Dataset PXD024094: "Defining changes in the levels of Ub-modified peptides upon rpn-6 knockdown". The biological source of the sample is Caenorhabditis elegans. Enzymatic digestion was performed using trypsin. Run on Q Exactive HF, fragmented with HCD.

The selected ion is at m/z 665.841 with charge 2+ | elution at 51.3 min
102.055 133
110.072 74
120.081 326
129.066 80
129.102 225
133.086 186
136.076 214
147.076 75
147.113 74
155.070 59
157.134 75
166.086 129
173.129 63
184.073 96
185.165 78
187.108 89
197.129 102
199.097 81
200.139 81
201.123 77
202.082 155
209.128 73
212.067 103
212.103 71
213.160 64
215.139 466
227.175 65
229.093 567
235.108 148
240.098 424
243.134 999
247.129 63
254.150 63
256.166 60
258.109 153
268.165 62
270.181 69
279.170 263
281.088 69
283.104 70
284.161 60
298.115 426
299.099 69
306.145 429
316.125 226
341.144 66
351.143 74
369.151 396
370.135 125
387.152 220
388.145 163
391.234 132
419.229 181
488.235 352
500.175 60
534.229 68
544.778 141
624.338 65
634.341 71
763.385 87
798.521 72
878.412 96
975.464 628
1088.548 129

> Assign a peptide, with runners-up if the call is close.
IELPDEGTEISK
Confidence: very strong

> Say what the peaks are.
E immonium 102.055
y1-H2O 129.102
y1 147.113
a2 215.139
b2 243.134
y9++ 488.235
y10++ 544.778
y6 634.341
y7 763.385
y8 878.412
y9 975.464
y10 1088.548